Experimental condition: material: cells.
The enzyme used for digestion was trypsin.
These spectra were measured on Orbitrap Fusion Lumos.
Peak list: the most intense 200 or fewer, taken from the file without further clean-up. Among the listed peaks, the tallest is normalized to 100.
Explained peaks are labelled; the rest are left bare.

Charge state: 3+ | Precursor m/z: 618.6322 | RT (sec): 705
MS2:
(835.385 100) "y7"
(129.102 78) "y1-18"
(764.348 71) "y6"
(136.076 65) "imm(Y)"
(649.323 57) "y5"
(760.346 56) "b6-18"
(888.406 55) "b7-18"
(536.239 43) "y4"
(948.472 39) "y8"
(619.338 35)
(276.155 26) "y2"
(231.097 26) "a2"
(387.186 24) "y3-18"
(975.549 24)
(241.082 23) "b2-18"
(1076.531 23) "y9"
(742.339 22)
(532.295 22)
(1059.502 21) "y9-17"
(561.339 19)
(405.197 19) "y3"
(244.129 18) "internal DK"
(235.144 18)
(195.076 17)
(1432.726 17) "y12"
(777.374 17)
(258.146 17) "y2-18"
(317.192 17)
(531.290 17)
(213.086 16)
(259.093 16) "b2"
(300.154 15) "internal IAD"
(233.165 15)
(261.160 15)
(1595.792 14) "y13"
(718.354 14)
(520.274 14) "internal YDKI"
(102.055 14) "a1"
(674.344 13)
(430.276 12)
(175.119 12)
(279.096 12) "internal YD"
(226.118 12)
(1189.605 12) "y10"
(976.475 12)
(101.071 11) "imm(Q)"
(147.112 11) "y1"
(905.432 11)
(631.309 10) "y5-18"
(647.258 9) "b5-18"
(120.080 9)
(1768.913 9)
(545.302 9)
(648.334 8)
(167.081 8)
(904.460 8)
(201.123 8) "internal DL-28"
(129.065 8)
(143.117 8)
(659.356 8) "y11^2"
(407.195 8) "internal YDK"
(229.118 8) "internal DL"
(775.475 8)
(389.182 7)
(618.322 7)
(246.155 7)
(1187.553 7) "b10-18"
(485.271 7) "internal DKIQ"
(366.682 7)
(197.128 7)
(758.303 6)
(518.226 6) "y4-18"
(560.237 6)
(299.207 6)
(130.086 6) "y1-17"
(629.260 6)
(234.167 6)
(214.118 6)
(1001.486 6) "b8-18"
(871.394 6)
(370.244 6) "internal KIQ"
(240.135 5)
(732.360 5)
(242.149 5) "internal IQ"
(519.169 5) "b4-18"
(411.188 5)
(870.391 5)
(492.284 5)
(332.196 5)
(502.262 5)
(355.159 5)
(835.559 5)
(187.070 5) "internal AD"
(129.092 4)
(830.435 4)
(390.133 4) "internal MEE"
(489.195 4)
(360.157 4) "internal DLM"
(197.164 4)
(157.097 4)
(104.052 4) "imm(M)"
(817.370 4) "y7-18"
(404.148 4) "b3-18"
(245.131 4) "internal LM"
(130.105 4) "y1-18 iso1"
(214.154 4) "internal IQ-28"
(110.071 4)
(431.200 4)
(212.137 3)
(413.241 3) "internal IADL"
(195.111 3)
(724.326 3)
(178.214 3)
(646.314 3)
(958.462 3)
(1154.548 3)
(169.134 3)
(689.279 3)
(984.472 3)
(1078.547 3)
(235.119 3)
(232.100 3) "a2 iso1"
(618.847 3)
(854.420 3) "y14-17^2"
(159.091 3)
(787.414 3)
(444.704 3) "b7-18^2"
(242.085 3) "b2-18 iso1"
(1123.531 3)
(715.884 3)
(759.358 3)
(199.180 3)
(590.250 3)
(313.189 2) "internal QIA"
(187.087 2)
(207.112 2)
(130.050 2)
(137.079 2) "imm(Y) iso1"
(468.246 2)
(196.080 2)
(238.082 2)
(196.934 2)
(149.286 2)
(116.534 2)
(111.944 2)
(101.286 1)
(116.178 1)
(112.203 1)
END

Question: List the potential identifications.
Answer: EEYDKIQIADLMEEK
Chance of being right: 99%

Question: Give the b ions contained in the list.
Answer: b2.

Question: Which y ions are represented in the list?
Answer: y1, y2, y3, y4, y5, y6, y7, y8, y9, y10, y11, y12 and y13.

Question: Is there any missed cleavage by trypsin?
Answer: 1 left uncut: after K5.